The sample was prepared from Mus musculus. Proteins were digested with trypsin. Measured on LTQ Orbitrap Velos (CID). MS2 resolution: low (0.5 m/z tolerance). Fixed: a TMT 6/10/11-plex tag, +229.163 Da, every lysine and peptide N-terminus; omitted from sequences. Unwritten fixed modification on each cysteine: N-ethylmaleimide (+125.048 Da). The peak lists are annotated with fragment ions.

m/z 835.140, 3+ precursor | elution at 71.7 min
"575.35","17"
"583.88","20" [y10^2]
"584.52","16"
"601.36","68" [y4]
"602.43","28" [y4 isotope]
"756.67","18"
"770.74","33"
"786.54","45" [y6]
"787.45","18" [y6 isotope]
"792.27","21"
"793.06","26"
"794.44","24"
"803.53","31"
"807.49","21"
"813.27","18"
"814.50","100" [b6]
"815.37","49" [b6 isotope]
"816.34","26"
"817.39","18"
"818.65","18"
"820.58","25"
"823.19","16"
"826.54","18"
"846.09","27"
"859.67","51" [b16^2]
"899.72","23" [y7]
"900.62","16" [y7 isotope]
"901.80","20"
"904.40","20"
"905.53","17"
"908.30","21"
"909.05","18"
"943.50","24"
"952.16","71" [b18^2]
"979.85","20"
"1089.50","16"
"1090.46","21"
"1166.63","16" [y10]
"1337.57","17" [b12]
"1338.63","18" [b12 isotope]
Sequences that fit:
1. DGLEGLPGPQGSPGLIGQPGAK (0.90)
PTMs: only the fixed ones; Theoretical neutral mass: 2502.3848 Da; Intensity explained: 50%; From protein: Collagen alpha-1(IV) chain (Col4a1, P02463); Protein's organism: Mus musculus; Order taken from the database: D1-L6, P7-S12, P13-L15, G17-Q18, P19-K22